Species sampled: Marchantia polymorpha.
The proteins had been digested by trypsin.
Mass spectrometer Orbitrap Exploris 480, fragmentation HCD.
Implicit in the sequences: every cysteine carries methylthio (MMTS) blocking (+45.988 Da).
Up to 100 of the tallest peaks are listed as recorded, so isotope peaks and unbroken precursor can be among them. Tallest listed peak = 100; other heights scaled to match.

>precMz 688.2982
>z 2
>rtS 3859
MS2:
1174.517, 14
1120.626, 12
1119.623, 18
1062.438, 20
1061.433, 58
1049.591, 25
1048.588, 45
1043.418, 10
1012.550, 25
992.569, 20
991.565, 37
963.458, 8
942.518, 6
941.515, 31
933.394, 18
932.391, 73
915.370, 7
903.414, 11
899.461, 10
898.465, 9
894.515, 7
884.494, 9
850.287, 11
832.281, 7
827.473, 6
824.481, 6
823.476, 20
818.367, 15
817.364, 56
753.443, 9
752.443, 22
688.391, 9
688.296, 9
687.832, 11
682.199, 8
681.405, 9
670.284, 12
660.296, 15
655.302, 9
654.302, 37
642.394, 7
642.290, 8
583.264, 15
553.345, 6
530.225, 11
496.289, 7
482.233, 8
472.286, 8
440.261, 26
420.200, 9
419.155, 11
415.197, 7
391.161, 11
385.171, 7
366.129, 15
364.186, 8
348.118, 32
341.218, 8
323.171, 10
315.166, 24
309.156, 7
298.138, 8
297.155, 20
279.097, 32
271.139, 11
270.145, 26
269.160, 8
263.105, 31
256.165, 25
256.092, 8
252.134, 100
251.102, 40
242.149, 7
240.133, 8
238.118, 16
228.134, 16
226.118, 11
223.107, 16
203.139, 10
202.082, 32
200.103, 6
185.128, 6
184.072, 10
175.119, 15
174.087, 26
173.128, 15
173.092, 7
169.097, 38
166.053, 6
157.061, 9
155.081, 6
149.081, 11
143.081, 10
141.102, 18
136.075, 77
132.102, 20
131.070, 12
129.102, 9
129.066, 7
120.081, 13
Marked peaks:
136.075  immonium Y
932.391  y7
1061.433  y8
817.364  y6
654.302  y5
202.082  b2
174.087  a2
315.166  b3
297.155  b3-18
1062.438  y8 isotope
933.394  y7 isotope
818.367  y6 isotope
175.119  y1
583.264  y4
1174.517  y9
184.072  b2-18
1043.418  y8-18
420.200  y3
655.302  y5 isotope
688.296  prec^2+
298.138  b3-17
915.370  y7-17
Assignment: NSLEN[Deamidated]YAYNMR [very high]
Formula: C58H86N16O21S
Theoretical neutral mass: 1374.5874 Da
Precursor error: -4.0 ppm
Bond coverage: 8 of 10
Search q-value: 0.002
Neutral mass: 1374.582 Da
Residues whose order the peaks leave open: N1-S2, N9-M10